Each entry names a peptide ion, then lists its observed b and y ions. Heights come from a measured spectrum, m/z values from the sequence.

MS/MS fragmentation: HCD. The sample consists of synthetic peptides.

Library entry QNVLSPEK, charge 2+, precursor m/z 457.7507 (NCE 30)
- 147.113 (0.280) y1
- 230.624 (0.070) y4++
- 243.109 (0.350) b2
- 276.155 (0.150) y2
- 287.166 (0.210) y5++
- 336.700 (0.450) y6++
- 342.177 (0.080) b3
- 373.208 (1.000) y3
- 393.721 (0.150) y7++
- 460.240 (1.000) y4
- 573.324 (0.880) y5
- 672.393 (0.420) y6
- 768.389 (0.020) b7
- 786.436 (0.100) y7

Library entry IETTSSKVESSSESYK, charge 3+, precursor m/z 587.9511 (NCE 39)
- 147.113 (0.750) y1
- 199.108 (0.020) y3++
- 243.134 (1.000) b2
- 310.176 (0.610) y2
- 344.182 (0.080) b3
- 397.208 (0.780) y3
- 526.251 (0.230) y4
- 572.280 (0.130) y10++
- 613.283 (0.310) y5
- 615.796 (0.070) y11++
- 659.312 (0.160) y12++
- 700.315 (0.310) y6
- 709.836 (0.100) y13++
- 760.360 (0.120) y14++
- 787.347 (0.720) y7
- 824.881 (0.040) y15++
- 916.389 (0.990) y8
- 1015.458 (0.830) y9
- 1143.553 (0.190) y10
- 1230.585 (0.150) y11
- 1317.617 (0.110) y12

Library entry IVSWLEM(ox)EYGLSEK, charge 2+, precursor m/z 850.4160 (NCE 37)
- 147.113 (0.400) y1
- 213.160 (0.800) b2
- 276.155 (0.090) y2
- 300.192 (0.370) b3
- 363.187 (0.750) y3
- 476.271 (0.250) y4
- 486.271 (0.070) b4
- 533.293 (1.000) y5
- 696.356 (0.670) y6
- 825.399 (0.430) y7
- 972.434 (0.250) y8
- 1101.477 (0.380) y9
- 1214.561 (0.360) y10
- 1424.677 (0.080) b12
- 1487.672 (0.070) y12

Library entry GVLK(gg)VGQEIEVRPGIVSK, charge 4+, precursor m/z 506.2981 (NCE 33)
- 147.113 (0.530) y1
- 157.097 (0.430) b2
- 234.145 (0.560) y2
- 270.181 (0.080) b3
- 333.213 (0.130) y3
- 428.274 (0.330) y8++
- 492.795 (0.450) y9++
- 512.319 (0.220) b4
- 549.338 (0.560) y10++
- 585.004 (0.370) y15+++
- 600.372 (0.210) y6
- 611.388 (0.090) b5
- 613.859 (0.380) y11++
- 622.698 (0.220) y16+++
- 668.409 (0.070) b6
- 706.399 (1.000) y13++
- 755.933 (0.920) y14++
- 855.541 (0.190) y8
- 877.002 (0.080) y15++
- 984.584 (0.270) y9
- 1097.668 (0.100) y10
- 1226.710 (0.110) y11

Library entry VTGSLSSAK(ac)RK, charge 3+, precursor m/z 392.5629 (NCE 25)
- 201.123 (0.090) b2
- 316.198 (0.010) y5++
- 359.714 (0.060) y6++
- 416.256 (0.080) y7++
- 459.772 (0.090) y8++
- 473.319 (0.020) y3
- 488.283 (0.880) y9++
- 538.807 (1.000) y10++
- 544.357 (0.020) y4
- 631.389 (0.080) y5
- 718.421 (0.150) y6
- 831.505 (0.020) y7

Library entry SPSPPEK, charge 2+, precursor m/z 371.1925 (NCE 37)
- 147.113 (0.288) y1
- 185.092 (0.794) b2
- 235.634 (0.123) y4++
- 272.124 (0.055) b3
- 276.155 (0.137) y2
- 327.676 (0.055) y6++
- 369.177 (0.014) b4
- 373.208 (0.781) y3
- 470.261 (1.000) y4
- 557.293 (0.315) y5

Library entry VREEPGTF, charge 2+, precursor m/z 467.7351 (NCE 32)
- 166.086 (1.000) y1
- 256.177 (0.050) b2
- 257.635 (0.020) b4++
- 267.134 (0.210) y2
- 334.672 (0.020) b6++
- 421.208 (0.070) y4
- 514.262 (0.870) b4
- 611.315 (0.080) b5
- 668.336 (0.810) b6
- 769.384 (0.400) b7

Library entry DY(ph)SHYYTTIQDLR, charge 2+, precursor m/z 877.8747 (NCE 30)
- 175.119 (0.180) y1
- 288.203 (1.000) y2
- 359.064 (0.080) b2
- 403.230 (0.060) y3
- 446.096 (0.030) b3
- 531.289 (0.140) y4
- 583.155 (0.570) b4
- 644.373 (0.120) y5
- 655.330 (0.290) y10++
- 698.846 (0.090) y11++
- 745.420 (0.230) y6
- 746.218 (0.450) b5
- 820.361 (0.110) y12++
- 846.468 (0.540) y7
- 909.281 (0.210) b6
- 1009.531 (0.990) y8
- 1010.329 (0.030) b7
- 1172.595 (0.800) y9
- 1309.654 (0.030) y10
- 1467.546 (0.150) b11

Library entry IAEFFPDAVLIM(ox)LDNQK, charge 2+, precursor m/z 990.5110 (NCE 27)
- 147.113 (0.010) y1
- 185.128 (0.180) b2
- 275.171 (0.010) y2
- 314.171 (0.340) b3
- 389.214 (0.070) y3
- 461.239 (0.290) b4
- 504.241 (0.060) y4
- 608.308 (0.190) b5
- 617.325 (0.070) y5
- 686.861 (0.190) y12++
- 705.361 (0.010) b6
- 760.395 (0.130) y13++
- 764.361 (0.190) y6
- 833.929 (0.010) y14++
- 877.445 (0.150) y7
- 891.425 (0.030) b8
- 990.529 (0.390) y8
- 1089.597 (0.090) y9
- 1103.577 (0.020) b10
- 1160.634 (0.060) y10
- 1216.661 (0.010) b11
- 1275.661 (0.050) y11
- 1372.714 (1.000) y12
- 1519.782 (0.130) y13
- 1666.851 (0.030) y14